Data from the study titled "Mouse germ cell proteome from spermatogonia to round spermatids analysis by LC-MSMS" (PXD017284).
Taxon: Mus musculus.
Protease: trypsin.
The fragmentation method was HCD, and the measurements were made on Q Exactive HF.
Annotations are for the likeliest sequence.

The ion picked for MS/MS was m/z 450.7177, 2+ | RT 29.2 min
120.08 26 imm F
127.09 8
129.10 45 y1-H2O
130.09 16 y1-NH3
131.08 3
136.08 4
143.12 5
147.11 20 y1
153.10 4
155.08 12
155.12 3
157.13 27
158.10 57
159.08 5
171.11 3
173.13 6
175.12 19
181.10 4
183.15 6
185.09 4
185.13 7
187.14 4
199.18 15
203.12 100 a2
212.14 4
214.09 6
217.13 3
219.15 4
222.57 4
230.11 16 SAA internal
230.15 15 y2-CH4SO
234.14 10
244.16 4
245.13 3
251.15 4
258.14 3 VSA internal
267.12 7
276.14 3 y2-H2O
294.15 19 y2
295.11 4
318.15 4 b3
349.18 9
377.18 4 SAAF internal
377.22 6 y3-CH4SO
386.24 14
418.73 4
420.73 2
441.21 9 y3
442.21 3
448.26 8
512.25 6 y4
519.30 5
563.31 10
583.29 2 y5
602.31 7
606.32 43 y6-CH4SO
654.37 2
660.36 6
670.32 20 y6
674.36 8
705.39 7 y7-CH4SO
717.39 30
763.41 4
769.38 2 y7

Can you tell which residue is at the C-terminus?
Lysine [K].

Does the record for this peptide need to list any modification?
Yes - oxidation on M7.

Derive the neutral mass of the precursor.
Computed: 899.421 Da. Method: (m/z − 1.00728) × 2.

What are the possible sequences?
MVSAAFM(ox)K
Probability correct: 99%

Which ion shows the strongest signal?
m/z 203.12 represents a2, namely the first 2 residues (MV), charge 1+, minus CO.

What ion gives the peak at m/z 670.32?
The peak at m/z 670.32 belongs to y6, i.e. the last 6 residues (SAAFMK), charge 1+.